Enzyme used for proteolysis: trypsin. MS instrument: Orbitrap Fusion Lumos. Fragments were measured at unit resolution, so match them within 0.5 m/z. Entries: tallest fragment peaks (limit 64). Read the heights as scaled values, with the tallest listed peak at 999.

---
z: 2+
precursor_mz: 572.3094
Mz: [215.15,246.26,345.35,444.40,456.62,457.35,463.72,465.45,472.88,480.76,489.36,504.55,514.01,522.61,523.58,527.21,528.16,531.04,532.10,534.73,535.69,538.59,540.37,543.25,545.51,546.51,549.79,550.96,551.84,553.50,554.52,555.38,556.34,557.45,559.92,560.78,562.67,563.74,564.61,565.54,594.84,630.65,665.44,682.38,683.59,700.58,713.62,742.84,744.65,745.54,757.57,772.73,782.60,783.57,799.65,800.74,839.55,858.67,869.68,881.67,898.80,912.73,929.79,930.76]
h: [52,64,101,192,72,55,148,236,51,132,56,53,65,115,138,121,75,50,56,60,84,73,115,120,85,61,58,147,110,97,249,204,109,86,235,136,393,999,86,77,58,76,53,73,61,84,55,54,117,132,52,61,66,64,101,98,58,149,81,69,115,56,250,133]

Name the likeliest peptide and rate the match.
DVANNSVVVAR
Certainty: 99%

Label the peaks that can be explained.
215.15 b2
246.26 y2
345.35 y3
444.40 y4
465.45 y9(2+)
563.74 prec-H2O(2+)
630.65 y6
682.38 b7-H2O
700.58 b7
744.65 y7
782.60 b8-NH3
799.65 b8
858.67 y8
881.67 b9-NH3
898.80 b9
912.73 y9-NH3
929.79 y9
930.76 y9 isotope

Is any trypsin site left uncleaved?
None.

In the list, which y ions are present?
y2, y3, y4, y6, y7, y8 and y9.

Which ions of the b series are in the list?
b2, b7, b8 and b9.

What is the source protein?
proline--tRNA ligase (SELMODRAFT_132981, D8T6D3), residues 400 to 410 (shared; other genes: 1).